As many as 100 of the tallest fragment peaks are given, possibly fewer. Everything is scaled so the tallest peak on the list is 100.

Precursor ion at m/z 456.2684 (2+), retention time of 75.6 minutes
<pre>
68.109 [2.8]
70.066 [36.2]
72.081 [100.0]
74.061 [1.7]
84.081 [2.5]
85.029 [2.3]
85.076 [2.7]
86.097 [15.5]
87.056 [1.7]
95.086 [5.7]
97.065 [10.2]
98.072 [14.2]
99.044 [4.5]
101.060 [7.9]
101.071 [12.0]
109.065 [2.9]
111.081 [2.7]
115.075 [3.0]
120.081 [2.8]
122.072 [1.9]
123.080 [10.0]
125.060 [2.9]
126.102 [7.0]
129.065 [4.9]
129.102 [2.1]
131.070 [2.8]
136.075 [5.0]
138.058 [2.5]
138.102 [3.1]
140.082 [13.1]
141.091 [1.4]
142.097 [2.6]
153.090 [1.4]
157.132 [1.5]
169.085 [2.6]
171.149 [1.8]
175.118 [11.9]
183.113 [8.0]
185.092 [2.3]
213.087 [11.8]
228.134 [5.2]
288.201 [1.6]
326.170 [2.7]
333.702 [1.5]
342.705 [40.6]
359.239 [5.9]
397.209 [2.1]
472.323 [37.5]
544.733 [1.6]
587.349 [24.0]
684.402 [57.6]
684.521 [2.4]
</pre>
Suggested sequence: GAVPDLALR
Est. probability: 99%
Theoretical neutral mass: 910.5236 Da | Mass error: -1.5 ppm | Backbone bonds with an ion: 7 of 8 | Order not fixed by the main ion series: G1-A2
Peak assignments:
72.081: Imm-V
684.402: y6
342.705: y6++
472.323: y4
70.066: Imm-P
587.349: y5
86.097: Imm-L/I
101.071: a2
175.118: y1
213.087: PD internal
359.239: y3
228.134: b3
129.065: b2
326.170: PDL internal
185.092: PD-CO internal
397.209: PDLA internal
288.201: y2
333.702: y6-H2O++

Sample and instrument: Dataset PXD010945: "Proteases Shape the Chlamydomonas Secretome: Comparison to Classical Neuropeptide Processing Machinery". The biological source of the sample is Chlamydomonas reinhardtii. The sample: material: soluble secretome of mating gametes; extract: SDS-PAGE gel slice, tryptic digest. Digest: trypsin. The experiment used Orbitrap Fusion as its mass spectrometer.